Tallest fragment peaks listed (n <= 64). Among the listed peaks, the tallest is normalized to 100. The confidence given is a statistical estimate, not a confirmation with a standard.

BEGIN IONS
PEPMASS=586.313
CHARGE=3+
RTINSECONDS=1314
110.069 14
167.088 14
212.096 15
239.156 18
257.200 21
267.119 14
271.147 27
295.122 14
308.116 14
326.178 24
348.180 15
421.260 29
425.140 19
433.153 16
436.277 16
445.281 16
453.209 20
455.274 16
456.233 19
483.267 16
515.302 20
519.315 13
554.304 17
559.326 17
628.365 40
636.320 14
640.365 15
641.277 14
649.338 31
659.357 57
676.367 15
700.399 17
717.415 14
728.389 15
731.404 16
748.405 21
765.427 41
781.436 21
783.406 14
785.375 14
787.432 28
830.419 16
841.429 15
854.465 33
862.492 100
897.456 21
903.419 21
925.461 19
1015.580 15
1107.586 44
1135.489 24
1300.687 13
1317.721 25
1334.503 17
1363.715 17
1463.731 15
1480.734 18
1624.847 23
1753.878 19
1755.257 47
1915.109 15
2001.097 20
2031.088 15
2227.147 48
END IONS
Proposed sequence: PNLDPLMNPHIRVGPS [99%]
PTMs: none
Theoretical neutral mass: 1755.9090 Da
Explained intensity: 33%
Bonds covered: 8 of 15
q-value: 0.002
From protein: Zinc finger protein-like 1 (ZFPL1, O95159)
Residues: 295-310
Precursor neutral mass: 1755.917 Da
Interpreted peaks: 110.07 Imm-H, 212.10 b2, 456.23 internal PLMN, 515.30 y5, 554.30 y10^2+, 628.37 y6, 659.36 y12^2+, 748.41 y7-NH3, 765.43 y7, 830.42 y15^2+, 862.49 y8, 1107.59 y10, 1300.69 y12-NH3, 1317.72 y12, 1480.73 b13-NH3

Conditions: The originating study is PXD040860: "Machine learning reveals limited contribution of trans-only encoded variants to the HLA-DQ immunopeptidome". The specimen is from Homo sapiens. Conditions of this sample: run type: fraction series; strain: IHW09013; material: HLA-homozygous B lymphoblastoid cells; medium: RPMI with 15% fetal bovine serum and sodium pyruvate; extract: HLA-DQ-bound peptides (SPVL3 antibody affinity eluate); fraction: RP-HPLC fraction 22. Take into account that no protease digestion was applied to these peptides. The spectra were recorded on TripleTOF 5600.